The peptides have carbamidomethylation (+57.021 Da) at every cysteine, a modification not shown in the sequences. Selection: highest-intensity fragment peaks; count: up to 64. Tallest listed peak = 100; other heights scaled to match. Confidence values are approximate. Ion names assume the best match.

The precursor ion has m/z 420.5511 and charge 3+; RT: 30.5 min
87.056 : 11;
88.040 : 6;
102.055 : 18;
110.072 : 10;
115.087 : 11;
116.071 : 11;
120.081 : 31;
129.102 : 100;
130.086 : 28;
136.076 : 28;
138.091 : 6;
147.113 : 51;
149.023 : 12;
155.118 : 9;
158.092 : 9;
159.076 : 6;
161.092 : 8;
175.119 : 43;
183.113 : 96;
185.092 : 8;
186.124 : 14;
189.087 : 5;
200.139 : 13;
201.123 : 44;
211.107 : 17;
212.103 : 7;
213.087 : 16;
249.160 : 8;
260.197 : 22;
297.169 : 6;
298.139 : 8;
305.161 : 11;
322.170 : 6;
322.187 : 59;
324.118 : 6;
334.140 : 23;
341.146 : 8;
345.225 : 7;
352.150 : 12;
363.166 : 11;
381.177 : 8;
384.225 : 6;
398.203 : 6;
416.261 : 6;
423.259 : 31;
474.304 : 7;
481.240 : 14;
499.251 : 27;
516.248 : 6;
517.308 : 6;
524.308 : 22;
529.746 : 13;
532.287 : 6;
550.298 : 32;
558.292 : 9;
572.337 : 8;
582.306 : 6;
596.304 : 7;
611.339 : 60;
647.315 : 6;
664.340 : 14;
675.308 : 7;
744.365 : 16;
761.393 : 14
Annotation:
  175.119 y1
  322.187 y2
  550.298 y4
  664.340 y5
  761.393 y6
  159.076 b2
  384.225 b4
  499.251 b5
  596.304 b6
  158.092 y1-NH3
  305.161 y2-NH3
  532.287 y4-H2O
  647.315 y5-NH3
  744.365 y6-NH3
  481.240 b5-H2O
  341.146 int(PNE)
  398.203 int(GKPD)
  87.056 imm. N
  88.040 imm. D
  102.055 imm. E
  120.081 imm. F
Call: TGKPDPNEVFR - 99%
PTMs: none
Formula: C55H86N16O18
Mass error: +0.7 ppm
Bond coverage: 7 of 10
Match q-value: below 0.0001
Source protein: 3-hydroxyanthranilate 3,4-dioxygenase (HAAO, A0A8C4GEC1)
Residues: 159-169
Protein's organism: Dicentrarchus labrax
Precursor neutral mass: 1258.631 Da
Order not shown by the fragments: T1-G2, K3-P4, E8-V9

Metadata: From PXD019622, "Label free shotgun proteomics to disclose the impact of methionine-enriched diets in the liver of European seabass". Sample origin: Dicentrarchus labrax. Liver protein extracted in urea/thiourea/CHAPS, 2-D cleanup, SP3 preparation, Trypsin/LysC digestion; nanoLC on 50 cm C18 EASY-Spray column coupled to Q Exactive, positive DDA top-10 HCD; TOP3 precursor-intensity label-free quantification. Experimental condition: material: liver; time: 85 days of feeding. The digesting enzyme was trypsin. The data come from Q Exactive.